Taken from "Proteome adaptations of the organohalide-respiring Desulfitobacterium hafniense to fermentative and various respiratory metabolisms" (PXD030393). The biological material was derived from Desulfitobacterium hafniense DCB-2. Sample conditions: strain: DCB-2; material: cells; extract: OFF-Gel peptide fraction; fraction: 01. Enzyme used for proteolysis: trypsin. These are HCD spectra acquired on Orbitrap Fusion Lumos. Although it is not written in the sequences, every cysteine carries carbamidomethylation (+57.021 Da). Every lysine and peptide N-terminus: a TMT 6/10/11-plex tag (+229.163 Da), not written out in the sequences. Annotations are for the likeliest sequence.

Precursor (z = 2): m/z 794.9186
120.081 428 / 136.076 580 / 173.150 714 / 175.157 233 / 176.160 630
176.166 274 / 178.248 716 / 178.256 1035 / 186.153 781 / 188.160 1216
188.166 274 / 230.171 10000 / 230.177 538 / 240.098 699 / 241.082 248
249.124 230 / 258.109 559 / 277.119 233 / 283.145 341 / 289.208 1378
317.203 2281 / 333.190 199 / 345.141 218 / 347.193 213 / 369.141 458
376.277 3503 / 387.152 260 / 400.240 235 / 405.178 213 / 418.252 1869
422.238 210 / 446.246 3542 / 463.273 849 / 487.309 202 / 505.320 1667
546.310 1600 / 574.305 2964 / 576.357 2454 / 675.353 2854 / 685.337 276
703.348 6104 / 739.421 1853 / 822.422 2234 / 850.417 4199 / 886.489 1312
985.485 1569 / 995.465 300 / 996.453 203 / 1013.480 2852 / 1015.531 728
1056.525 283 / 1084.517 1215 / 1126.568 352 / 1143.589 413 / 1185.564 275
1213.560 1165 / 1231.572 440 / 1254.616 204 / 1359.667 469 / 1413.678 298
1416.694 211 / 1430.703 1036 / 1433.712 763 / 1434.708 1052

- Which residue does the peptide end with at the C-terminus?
  Lysine, written K.

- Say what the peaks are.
  - 376.277: y1+ +K
- 505.320: y2+ +E
- 576.357: y3+ +A
- 739.421: y4+ +Y
- 886.489: y5+ +F
- 1015.531: y6+ +E
- 1143.589: y7+ +Q
- 317.203: b1+ +S
- 446.246: b2+ +E
- 574.305: b3+ +Q
- 703.348: b4+ +E
- 850.417: b5+ +F
- 1013.480: b6+ +Y
- 1084.517: b7+ +A
- 1213.560: b8+ +E
- 487.309: y2-H2O+
- 1126.568: y7-NH3+
- 1254.616: y8-H2O+
- 685.337: b4-H2O+
- 995.465: b6-H2O+
- 996.453: b6-NH3+
- 289.208: a1+
- 418.252: a2+
- 546.310: a3+
- 675.353: a4+
- 822.422: a5+
- 985.485: a6+
- 1056.525: a7+
- 1185.564: a8+
- 240.098: int(EQ-H2O)
- 249.124: int(EF-CO)
- 258.109: int(EQ)
- 277.119: int(EF)
- 369.141: int(EQE-H2O)
- 387.152: int(EQE)
- 405.178: int(QEF)
- 120.081: Imm-F
- 136.076: Imm-Y
- 230.171: tag ion

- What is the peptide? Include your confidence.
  {"SEQEFYAEK": "99%"}

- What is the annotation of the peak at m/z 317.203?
  The ion b1+ gives the peak at m/z 317.203; it corresponds to the first residue (S), charge 1+.

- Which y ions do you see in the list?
  y1, y2, y3, y4, y5, y6 and y7.

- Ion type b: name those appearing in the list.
  b1, b2, b3, b4, b5, b6, b7 and b8.

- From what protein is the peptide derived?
  Uncharacterized protein (Dhaf_1141, B8FZX6), residues 21 to 29; it is shared, with other genes numbering 1.